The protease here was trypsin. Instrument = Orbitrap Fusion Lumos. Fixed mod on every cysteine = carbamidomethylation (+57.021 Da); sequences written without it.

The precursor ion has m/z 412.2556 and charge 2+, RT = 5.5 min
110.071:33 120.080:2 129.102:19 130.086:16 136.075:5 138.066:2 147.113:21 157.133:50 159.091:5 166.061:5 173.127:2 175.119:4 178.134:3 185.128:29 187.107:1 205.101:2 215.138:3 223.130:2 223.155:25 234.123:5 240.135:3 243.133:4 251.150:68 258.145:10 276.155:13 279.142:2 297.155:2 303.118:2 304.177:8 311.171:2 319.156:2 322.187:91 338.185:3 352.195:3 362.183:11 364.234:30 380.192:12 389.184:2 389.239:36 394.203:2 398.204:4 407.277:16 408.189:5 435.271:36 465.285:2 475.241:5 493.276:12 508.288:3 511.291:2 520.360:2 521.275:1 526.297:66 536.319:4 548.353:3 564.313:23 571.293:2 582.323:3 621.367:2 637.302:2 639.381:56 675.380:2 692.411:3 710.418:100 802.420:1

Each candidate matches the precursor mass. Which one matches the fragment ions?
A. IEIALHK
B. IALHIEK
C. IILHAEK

(B)
Matched b and y fragment ions: 3 for A, 9 for B and 4 for C.

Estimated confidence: 0.99
Peak identities: 110.07 imm. H; 129.10 y1-H2O; 130.09 y1-NH3; 147.11 y1; 157.13 a2; 185.13 b2; 215.14 IE-CO internal; 223.16 LH-CO internal; 243.13 IE internal; 251.15 LH internal; 258.15 y2-H2O; 276.16 y2; 322.19 ALH internal; 362.18 HIE-H2O internal; 364.23 LHI internal; 380.19 HIE internal; 389.24 y3; 407.28 a4; 435.27 b4; 493.28 LHIE internal; 508.29 y4-H2O; 520.36 a5; 526.30 y4; 548.35 b5; 621.37 y5-H2O; 639.38 y5; 692.41 y6-H2O; 710.42 y6